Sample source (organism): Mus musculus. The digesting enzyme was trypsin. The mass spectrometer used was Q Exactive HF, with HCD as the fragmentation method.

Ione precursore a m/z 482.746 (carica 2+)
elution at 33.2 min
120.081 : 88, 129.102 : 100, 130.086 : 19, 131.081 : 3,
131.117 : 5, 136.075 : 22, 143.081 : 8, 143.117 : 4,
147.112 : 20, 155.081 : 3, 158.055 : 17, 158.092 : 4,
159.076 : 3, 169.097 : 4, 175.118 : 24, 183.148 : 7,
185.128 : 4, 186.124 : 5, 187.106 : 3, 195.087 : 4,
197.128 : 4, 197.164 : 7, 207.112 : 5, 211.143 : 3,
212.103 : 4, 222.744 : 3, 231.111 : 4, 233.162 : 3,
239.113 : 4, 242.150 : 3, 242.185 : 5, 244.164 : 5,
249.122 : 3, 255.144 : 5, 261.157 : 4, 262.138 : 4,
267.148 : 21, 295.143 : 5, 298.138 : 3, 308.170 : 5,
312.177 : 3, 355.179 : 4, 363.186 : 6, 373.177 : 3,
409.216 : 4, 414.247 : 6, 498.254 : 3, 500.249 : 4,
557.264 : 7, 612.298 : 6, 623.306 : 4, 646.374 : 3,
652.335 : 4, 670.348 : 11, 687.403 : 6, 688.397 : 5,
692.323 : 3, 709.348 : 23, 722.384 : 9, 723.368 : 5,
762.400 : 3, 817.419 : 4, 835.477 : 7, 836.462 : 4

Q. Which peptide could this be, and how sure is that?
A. FFLGHTDK
Probability: 0.99

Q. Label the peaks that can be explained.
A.
- 120.08: imm(F)
- 129.10: y1-18
- 130.09: y1-17
- 147.11: y1
- 262.14: y2
- 267.15: a2
- 295.14: b2
- 308.17: int LGH
- 363.19: y3
- 409.22: y7^2+
- 500.25: y4
- 557.26: y5
- 652.34: y6-18
- 670.35: y6
- 817.42: y7

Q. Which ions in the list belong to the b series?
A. b2.